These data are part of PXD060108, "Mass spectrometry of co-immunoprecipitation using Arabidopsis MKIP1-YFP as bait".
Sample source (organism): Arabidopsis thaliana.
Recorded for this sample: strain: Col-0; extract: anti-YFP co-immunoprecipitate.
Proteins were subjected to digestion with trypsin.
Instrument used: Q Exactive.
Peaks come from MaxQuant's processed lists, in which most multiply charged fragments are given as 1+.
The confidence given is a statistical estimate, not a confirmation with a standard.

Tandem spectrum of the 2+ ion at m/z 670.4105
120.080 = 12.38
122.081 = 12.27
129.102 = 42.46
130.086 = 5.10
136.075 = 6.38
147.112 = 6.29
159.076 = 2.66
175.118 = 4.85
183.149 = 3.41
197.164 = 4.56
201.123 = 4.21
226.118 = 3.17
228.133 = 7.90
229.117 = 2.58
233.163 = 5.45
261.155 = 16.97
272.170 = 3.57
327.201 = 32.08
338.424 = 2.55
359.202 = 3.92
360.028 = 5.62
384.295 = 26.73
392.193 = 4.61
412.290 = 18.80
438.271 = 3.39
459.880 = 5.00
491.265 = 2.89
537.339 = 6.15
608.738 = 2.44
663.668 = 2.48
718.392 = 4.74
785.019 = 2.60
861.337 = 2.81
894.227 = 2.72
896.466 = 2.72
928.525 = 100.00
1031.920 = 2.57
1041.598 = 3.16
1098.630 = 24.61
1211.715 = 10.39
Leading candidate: KLGLPILNVMNK [confident]
Mods: none
Formula: C61H110N16O15S
Calculated mass: 1338.8057 Da
Mass error: +0.5 ppm
Intensity explained: 75%
Peak annotations: 129.10 is y1-H2O, 130.09 is y1-NH3, 147.11 is y1, 228.13 is internal-LN, 261.16 is y2, 327.20 is internal-LNV, 384.30 is a4, 392.19 is y3, 412.29 is b4, 438.27 is internal-PILN, 491.27 is y4, 537.34 is internal-PILNV, 718.39 is y6, 928.53 is y8, 1098.63 is y10, 1211.72 is y11